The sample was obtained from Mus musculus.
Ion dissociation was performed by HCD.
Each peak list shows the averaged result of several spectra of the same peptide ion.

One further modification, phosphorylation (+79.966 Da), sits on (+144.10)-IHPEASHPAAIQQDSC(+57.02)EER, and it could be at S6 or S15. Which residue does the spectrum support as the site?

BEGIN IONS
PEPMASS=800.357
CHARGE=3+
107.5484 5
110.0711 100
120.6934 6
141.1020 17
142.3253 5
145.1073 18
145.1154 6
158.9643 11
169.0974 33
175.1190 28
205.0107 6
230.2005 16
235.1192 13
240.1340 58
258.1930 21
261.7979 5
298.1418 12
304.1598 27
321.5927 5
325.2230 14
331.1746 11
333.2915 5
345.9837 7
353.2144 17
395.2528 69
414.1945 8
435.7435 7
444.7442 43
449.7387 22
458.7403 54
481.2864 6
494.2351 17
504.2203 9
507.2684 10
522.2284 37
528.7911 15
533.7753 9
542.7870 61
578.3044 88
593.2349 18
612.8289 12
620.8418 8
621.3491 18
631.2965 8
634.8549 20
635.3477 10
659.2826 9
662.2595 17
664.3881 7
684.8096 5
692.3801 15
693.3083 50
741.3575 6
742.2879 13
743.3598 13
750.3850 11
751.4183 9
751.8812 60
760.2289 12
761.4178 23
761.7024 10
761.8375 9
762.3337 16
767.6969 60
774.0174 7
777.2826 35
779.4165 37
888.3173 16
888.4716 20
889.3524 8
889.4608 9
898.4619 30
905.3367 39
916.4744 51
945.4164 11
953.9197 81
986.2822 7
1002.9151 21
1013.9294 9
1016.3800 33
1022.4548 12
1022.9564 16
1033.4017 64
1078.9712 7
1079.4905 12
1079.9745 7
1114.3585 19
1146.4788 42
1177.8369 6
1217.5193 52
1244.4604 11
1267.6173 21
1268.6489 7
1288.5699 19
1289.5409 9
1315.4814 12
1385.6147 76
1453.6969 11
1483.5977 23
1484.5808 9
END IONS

Position of the modification: S15. Written out: (+144.10)-IHPEASHPAAIQQDS(+79.97)C(+57.02)EER. Compatible with b7++ at 458.7403, b9++ at 542.7870 and b10++ at 578.3044: S15. Not compatible: S6.

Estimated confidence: 99%
Ion assignments: {"imm H": 110.0711, "internal PA-CO": 141.1020, "whole tag": 145.1073, "internal PA": 169.0974, "y1": 175.1190, "a1": 230.2005, "internal HP": 235.1192, "internal PAA": 240.1340, "b1": 258.1930, "internal PEA": 298.1418, "y2": 304.1598, "internal PAAI": 353.2144, "b2": 395.2528, "b7-H2O++": 449.7387, "b7++": 458.7403, "b8++": 507.2684, "internal PEASH": 522.2284, "b9-H2O++": 533.7753, "b9++": 542.7870, "b10++": 578.3044, "y4": 593.2349, "b4": 621.3491, "b11++": 634.8549, "b11++ isotope": 635.3477, "y5-H3PO4": 662.2595, "a5": 664.3881, "b5": 692.3801, "y12-H3PO4++": 693.3083, "y12++": 742.2879, "a6": 751.4183, "y5": 760.2289, "y13-H3PO4++": 761.8375, "y13-H3PO4++ isotope": 762.3337, "precursor-H3PO4+++": 767.6969, "y6-H3PO4": 777.2826, "b6": 779.4165, "a7": 888.4716, "a7 isotope": 889.4608, "b7-H2O": 898.4619, "y7-H3PO4": 905.3367, "b7": 916.4744, "y17-H3PO4++": 953.9197, "y7-NH3": 986.2822, "y17++": 1002.9151, "y18-H3PO4++": 1022.4548, "y18-H3PO4++ isotope": 1022.9564, "y8-H3PO4": 1033.4017, "y8-NH3": 1114.3585, "y9-H3PO4": 1146.4788, "y10-H3PO4": 1217.5193, "y9": 1244.4604, "y11-H3PO4": 1288.5699, "y10": 1315.4814, "y12-H3PO4": 1385.6147, "y12": 1483.5977, "y12 isotope": 1484.5808}